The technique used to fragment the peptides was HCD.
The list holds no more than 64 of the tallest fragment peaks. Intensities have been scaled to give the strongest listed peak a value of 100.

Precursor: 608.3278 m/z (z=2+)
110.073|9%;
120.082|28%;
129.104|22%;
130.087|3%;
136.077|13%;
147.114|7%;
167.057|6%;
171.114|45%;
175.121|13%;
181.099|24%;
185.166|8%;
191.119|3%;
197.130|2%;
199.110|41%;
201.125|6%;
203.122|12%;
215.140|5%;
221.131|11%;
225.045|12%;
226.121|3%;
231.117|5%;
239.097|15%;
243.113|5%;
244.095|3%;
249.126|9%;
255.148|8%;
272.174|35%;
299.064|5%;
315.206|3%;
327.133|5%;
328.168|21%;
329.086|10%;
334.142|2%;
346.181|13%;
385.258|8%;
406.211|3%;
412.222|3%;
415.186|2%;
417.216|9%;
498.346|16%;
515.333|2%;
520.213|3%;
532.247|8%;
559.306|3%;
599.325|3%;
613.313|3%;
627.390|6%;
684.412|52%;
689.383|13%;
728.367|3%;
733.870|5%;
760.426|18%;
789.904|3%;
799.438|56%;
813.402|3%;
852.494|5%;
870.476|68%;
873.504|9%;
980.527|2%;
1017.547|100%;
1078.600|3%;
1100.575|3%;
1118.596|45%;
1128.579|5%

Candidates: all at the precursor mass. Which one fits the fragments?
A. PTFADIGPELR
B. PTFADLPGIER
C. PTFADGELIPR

The answer is C, PTFADGELIPR. The b and y ions that match come to 10 for A, 10 for B and 14 for C.

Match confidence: near certain
Labelled peaks:
y1: 175.121
y2: 272.174
y3: 385.258
y4: 498.346
y5: 627.390
y6: 684.412
y7: 799.438
y8: 870.476
y9: 1017.547
y10: 1118.596
b2: 199.110
b3: 346.181
b4: 417.216
b5: 532.247
y2-NH3: 255.148
y10-H2O: 1100.575
b2-H2O: 181.099
b3-H2O: 328.168
a2: 171.114
p-H2O^2: 599.325
TF-CO internal: 221.131
TF-H2O internal: 231.117
ADG internal: 244.095
TF internal: 249.126
FAD internal: 334.142
DGEL internal: 415.186
imm F: 120.082